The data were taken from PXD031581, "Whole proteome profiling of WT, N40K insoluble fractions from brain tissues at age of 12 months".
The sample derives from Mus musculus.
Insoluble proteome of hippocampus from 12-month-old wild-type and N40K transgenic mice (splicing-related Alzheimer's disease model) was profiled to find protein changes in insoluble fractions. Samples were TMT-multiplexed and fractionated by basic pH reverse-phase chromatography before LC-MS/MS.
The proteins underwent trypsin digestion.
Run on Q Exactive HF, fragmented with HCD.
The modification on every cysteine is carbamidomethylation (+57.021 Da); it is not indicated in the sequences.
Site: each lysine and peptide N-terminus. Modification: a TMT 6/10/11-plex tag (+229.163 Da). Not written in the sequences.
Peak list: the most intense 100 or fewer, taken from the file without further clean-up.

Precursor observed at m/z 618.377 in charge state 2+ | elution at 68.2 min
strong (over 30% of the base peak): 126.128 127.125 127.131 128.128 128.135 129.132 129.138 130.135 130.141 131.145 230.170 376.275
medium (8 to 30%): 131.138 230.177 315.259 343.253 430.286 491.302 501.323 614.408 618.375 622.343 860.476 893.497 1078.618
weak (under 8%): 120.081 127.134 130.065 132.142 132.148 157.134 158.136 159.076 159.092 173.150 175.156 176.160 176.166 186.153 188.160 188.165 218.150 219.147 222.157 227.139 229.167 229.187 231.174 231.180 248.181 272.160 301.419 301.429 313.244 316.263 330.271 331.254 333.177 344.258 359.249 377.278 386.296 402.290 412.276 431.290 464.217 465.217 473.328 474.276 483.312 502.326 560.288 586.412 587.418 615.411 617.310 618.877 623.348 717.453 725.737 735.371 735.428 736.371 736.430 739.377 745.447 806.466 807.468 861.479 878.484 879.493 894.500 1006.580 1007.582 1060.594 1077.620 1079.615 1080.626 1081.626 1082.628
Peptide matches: {"ISALMDK": "firm"}
Mods: only the fixed ones | Calculated monoisotopic mass: 1234.7361 Da | Share of listed intensity explained: 89% | Bond coverage: 6 of 6 | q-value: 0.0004 | Order taken from the database: none
Assigned peaks:
  126.128 reporter
  127.125 reporter
  127.131 reporter
  127.134 reporter
  128.128 reporter
  128.135 reporter
  129.132 reporter
  129.138 reporter
  130.135 reporter
  130.141 reporter
  131.138 reporter
  131.145 reporter
  132.142 reporter M+1
  132.148 reporter M+1
  159.076 internal-SA
  230.170 intact tag
  231.174 intact tag M+1
  272.160 internal-SAL
  315.259 a1
  316.263 a1 M+1
  343.253 b1
  344.258 b1 M+1
  359.249 y1-NH3
  376.275 y1
  377.278 y1 M+1
  402.290 a2
  412.276 b2-H2O
  430.286 b2
  431.290 b2 M+1
  473.328 a3
  474.276 y2-NH3
  483.312 b3-H2O
  491.302 y2
  501.323 b3
  502.326 b3 M+1
  586.412 a4
  587.418 a4 M+1
  614.408 b4
  615.411 b4 M+1
  618.375 p(2+)
  618.877 p(2+) M+1
  622.343 y3
  623.348 y3 M+1
  717.453 a5
  735.428 y4
  736.430 y4 M+1
  745.447 b5
  806.466 y5
  807.468 y5 M+1
  860.476 b6
  861.479 b6 M+1
  893.497 y6
  894.500 y6 M+1